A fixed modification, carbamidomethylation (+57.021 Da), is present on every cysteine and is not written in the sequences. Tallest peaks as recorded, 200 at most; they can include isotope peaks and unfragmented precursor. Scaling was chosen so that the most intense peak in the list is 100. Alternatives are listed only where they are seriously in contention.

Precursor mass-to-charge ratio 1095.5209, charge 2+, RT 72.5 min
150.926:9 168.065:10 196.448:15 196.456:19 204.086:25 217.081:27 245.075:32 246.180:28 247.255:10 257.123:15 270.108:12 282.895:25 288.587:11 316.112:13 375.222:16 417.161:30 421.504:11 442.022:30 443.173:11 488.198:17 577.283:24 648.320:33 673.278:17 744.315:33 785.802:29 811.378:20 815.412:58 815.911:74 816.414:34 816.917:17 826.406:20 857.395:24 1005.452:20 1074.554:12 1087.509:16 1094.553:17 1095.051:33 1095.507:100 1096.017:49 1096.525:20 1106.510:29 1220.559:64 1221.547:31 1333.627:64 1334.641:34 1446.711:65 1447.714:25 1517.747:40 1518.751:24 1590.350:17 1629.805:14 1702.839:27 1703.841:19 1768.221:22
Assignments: 217.081 internal-TD, 245.075 internal-DE, 246.180 y2, 257.123 internal-AGQ, 270.108 b3-H2O, 316.112 internal-DEA, 375.222 y3, 417.161 b4, 488.198 b5, 577.283 y5, 648.320 y6, 673.278 b7, 744.315 b8, 811.378 y7, 857.395 b9, 1005.452 y9, 1106.510 y10, 1220.559 y11, 1333.627 y12, 1334.641 y12 13C, 1446.711 y13, 1447.714 y13 13C, 1517.747 y14, 1518.751 y14 13C, 1702.839 y16, 1703.841 y16 13C
Likeliest peptide: ATDEAGQALLNTGHYASDEVK
Reliability: 99%
Precursor error: +1.6 ppm; Bond coverage: 13 of 20; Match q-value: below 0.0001; Measured neutral mass: 2189.027 Da

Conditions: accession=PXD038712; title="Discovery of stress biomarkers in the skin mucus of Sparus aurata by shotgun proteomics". Derived from Sparus aurata. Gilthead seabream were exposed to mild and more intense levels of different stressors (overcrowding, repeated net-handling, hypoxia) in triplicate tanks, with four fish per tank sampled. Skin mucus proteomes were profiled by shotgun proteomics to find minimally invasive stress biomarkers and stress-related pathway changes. Digest: trypsin. These spectra were measured on Q Exactive.